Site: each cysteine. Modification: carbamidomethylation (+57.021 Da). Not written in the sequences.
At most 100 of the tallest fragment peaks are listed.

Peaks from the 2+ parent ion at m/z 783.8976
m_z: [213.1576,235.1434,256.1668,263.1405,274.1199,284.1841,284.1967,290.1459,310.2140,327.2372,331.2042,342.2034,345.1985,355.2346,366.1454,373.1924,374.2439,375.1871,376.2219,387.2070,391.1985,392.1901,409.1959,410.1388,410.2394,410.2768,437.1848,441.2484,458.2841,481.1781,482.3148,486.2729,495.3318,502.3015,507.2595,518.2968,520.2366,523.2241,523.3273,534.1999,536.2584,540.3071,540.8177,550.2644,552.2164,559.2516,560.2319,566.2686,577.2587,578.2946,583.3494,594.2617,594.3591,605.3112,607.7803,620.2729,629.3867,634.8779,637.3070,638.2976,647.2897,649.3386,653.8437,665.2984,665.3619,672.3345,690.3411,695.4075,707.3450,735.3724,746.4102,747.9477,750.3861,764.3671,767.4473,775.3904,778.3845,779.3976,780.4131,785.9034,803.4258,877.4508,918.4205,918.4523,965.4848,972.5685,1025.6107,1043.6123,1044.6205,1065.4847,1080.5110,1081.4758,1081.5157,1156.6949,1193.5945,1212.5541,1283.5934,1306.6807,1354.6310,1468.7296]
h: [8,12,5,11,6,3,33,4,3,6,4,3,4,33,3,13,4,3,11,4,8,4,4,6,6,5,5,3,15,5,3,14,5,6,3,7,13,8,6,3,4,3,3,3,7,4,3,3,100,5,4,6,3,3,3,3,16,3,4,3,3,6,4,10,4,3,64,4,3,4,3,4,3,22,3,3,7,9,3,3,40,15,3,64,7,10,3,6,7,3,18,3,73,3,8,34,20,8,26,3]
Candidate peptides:
1. VIAAMYDLIGETDR (firm, 99%)
Elemental formula: C68H111N17O23S
Monoisotopic mass: 1565.7759 Da
Error: +3.0 ppm
Bond coverage: 10 of 13
Measured neutral mass: 1565.781 Da
Peak assignments:
213.1576	b2
256.1668	int. IAA
274.1199	int. AAM
284.1967	b3
290.1459	y2
327.2372	a4
342.2034	int. DLI
355.2346	b4
366.1454	int. AMY
387.2070	int. IAAM
410.1388	int. MYD
437.1848	int. AAMY
481.1781	int. AMYD
486.2729	b5
520.2366	y4
523.2241	int. MYDL
559.2516	y5-H2O
560.2319	y5-NH3
577.2587	y5
649.3386	b6
672.3345	y6-H2O
690.3411	y6
764.3671	b7
803.4258	y7
877.4508	b8
918.4523	y8
1081.5157	y9
1212.5541	y10
1283.5934	y11
1354.6310	y12

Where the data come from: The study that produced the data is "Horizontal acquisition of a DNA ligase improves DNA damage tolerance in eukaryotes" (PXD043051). The sample under study is from Adineta vaga. For digestion, trypsin was used. Instrument = timsTOF Pro.